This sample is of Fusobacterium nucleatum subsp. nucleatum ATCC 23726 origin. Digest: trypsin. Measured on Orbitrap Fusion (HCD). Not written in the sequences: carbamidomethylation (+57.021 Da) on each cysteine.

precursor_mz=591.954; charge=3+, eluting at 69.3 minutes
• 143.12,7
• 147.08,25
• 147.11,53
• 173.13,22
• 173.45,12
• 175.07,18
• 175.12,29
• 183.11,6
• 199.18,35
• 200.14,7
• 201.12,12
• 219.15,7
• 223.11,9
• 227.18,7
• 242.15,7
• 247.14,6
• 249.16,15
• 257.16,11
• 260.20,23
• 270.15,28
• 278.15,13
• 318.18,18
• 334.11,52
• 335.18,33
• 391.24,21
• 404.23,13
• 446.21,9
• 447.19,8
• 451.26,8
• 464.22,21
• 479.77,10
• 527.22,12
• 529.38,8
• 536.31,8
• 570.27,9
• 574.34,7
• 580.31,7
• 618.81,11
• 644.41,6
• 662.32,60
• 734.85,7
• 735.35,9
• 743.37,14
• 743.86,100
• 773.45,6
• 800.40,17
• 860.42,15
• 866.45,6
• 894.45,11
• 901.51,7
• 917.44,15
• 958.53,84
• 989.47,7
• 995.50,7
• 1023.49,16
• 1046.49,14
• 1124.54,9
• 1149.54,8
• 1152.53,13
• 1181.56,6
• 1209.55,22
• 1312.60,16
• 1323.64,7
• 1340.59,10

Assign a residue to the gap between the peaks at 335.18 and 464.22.
The residue mass of glutamate (E) is 129.04, which matches the gap of 129.04.

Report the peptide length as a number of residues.
16 residues in total.

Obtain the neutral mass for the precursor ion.
1772.840 Da, obtained as 3 × (m/z − 1.00728).

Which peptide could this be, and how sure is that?
SSIYSYRGPGLEEGMK
Confidence in the match: secure, 99%

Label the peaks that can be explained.
147.11: y(1)
278.15: y(2)
335.18: y(3)
464.22: y(4)
860.42: y(8)
917.44: y(9)
618.81: y(11)^2
1323.64: y(12)
662.32: y(12)^2
743.86: y(13)^2
800.40: y(14)^2
175.07: b(2)
446.21: y(4)-H2O
447.19: y(4)-NH3
734.85: y(13)-H2O^2
270.15: b(3)-H2O
147.08: a(2)
173.13: SI-CO internal
183.11: SI-H2O internal
201.12: SI internal
570.27: YSYR internal
735.35: y(13)-H2O^2 iso1
Likely co-fragmented peptide: LIGGAEDILKR/2 at m/z 592.85, with y(1) 175.12, b(2) 227.18, y(4) 529.38, y(5) 644.41, y(6) 773.45, y(8) 901.51, y(9) 958.53